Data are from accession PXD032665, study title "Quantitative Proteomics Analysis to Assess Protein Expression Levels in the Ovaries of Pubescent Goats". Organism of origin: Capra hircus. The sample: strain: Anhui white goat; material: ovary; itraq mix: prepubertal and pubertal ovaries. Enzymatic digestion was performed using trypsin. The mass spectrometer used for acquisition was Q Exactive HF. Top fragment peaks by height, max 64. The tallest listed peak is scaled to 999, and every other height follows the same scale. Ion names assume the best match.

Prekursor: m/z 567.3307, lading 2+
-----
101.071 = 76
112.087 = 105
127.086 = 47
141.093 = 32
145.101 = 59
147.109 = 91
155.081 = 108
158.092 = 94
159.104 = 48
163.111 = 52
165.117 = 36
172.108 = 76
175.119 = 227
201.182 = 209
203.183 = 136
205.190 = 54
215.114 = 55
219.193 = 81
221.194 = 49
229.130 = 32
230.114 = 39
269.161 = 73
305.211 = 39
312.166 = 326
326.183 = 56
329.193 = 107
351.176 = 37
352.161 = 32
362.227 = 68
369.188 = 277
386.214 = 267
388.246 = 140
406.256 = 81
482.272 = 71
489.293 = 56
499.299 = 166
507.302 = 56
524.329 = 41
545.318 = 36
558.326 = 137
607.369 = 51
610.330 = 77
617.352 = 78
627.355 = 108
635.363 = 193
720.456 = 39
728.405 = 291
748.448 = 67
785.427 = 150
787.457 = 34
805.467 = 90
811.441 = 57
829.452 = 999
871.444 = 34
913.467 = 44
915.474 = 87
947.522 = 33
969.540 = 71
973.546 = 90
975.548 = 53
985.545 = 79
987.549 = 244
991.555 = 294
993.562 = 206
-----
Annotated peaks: 101.071 immonium Q; 112.087 immonium R-NH3; 127.086 internal GP-CO; 155.081 internal GP; 158.092 y1-NH3; 175.119 y1; 215.114 y2-NH3; 230.114 internal TQ; 305.211 intact tag; 312.166 y3-NH3; 329.193 y3; 369.188 y4-NH3; 386.214 y4; 406.256 b1; 482.272 y5-NH3; 489.293 b2-H2O; 499.299 y5; 507.302 b2; 558.326 p-H2O++; 607.369 a3; 610.330 y6-NH3; 617.352 b3-H2O; 627.355 y6; 635.363 b3; 720.456 a4; 728.405 y7; 748.448 b4; 787.457 b5-H2O; 805.467 b5
Assignment: (+304.21)-TTQLGPGR (99%)
PTMs: an iTRAQ 8-plex tag on the N-terminus | Chemical formula: C41[13C]7H84N15[15N]O15 | Precursor mass error: -3.4 ppm | Intensity explained: 46% | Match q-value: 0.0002